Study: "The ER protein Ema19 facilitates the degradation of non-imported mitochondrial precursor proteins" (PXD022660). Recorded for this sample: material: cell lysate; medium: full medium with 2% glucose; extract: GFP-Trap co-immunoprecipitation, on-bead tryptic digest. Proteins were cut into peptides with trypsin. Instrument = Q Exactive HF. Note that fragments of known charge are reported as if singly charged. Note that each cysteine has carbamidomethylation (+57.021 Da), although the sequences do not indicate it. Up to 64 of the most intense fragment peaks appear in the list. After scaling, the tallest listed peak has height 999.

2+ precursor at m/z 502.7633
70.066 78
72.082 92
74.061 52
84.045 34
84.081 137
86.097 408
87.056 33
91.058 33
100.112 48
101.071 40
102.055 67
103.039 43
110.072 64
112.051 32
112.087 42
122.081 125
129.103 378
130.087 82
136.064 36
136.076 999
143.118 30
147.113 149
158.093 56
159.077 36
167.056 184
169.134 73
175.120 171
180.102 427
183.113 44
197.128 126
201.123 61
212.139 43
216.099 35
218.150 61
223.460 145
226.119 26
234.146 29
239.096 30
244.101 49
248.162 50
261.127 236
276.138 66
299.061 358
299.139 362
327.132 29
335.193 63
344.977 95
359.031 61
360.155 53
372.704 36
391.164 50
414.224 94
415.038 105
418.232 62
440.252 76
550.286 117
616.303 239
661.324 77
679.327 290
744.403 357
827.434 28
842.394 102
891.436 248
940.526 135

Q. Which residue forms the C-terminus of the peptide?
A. Residue: arginine (R).

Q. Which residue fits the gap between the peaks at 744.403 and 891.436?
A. Gap: 147.033 | Match: methionine (M) with oxidation | Residue mass: 147.035

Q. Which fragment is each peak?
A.
  70.066 imm P
  74.061 imm T
  84.081 imm K-NH3
  86.097 imm L/I
  112.087 imm R-NH3
  158.093 y1-NH3
  175.120 y1
  197.128 b2-CH4SO
  261.127 b2
  372.704 y7²⁺
  391.164 int M[Oxidation]KD
  440.252 b4-CH4SO
  616.303 y6
  744.403 y7
  827.434 y8-CH4SO
  891.436 y8

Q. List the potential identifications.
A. IM[Oxidation]KDPATGR
Certainty: very likely, 95%

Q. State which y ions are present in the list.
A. y1, y6, y7 and y8.

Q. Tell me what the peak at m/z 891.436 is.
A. It is y8 at m/z 891.436: the last 8 residues (MKDPATGR), charge 1+.

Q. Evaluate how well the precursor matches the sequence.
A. Calc. m/z 502.7633, error 0.0 ppm.